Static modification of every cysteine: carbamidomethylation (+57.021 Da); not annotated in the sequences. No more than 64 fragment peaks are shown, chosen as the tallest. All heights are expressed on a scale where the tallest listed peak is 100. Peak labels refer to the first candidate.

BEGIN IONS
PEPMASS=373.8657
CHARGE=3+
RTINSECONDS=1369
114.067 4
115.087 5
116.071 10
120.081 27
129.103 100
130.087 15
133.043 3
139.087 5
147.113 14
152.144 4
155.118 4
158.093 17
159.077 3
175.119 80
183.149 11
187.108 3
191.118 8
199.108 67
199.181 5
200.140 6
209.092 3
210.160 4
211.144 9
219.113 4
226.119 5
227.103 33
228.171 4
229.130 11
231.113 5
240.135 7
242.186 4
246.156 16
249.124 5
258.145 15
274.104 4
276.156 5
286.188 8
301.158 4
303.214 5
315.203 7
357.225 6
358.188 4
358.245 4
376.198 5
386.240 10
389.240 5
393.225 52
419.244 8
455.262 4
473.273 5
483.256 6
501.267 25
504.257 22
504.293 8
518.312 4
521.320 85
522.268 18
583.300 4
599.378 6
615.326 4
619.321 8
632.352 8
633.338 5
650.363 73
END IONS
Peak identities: y1 at 175.119, y2 at 246.156, y3 at 393.225, y4 at 522.268, y5 at 619.321, b2 at 228.171, b3 at 315.203, b4 at 386.240, b5 at 501.267, y1-NH3 at 158.093, y2-NH3 at 229.130, y3-NH3 at 376.198, y4-H2O at 504.257, y5-H2O(2+) at 301.158, b2-H2O at 210.160, b2-NH3 at 211.144, b5-H2O at 483.256, a4 at 358.245, a5 at 473.273, internal VSA-H2O at 240.135, internal VSA at 258.145, internal SAD at 274.104, immonium F at 120.081
Candidate peptides:
  KVSADPEFAR, probability 99%
Elemental formula: C49H78N14O16
Calculated monoisotopic mass: 1118.5720 Da
Precursor mass error: +2.9 ppm
Intensity explained: 39%
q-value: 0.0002
From protein: Carbonyl reductase [NADPH] 2 (Cbr2, P08074)
Protein's organism: Mus musculus
Observed mass: 1118.575 Da

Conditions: Organism(s): Mus musculus. Sample details: strain: C57BL/6J; material: isolated lung alveolar type 2 cells; genotype: Sftpc I73T knock-in with Emc3 deletion in AT2 cells (I73T/CreERT;Emc3 flox/flox). Protease used: trypsin. Spectra from Q Exactive HF, fragmentation method HCD.